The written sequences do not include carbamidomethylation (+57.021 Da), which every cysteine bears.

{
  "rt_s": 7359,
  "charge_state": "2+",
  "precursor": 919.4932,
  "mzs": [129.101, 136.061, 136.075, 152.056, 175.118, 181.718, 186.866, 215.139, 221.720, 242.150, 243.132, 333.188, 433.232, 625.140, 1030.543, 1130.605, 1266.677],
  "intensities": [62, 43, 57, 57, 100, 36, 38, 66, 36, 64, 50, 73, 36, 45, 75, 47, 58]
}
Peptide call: LQQTTHVLENLLDSAR (probable, 90%)
Mods: none; Molecular formula: C78H132N24O27; Monoisotopic mass: 1836.9694 Da; Error: +1.3 ppm; Cleavages seen: 5 of 15; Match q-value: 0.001; Organism: Proteus mirabilis; Order not fixed by the main ion series: L1-Q2, Q3-T5, H6-V7, L8-D13, S14-A15
Fragment matches: 175.118 -> y(1), 333.188 -> y(3), 1030.543 -> y(9), 1266.677 -> y(11), 242.150 -> b(2)

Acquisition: The study's record names Candida albicans and Proteus mirabilis HI4320. Enzymatic digestion was performed using trypsin. The data come from Q Exactive HF.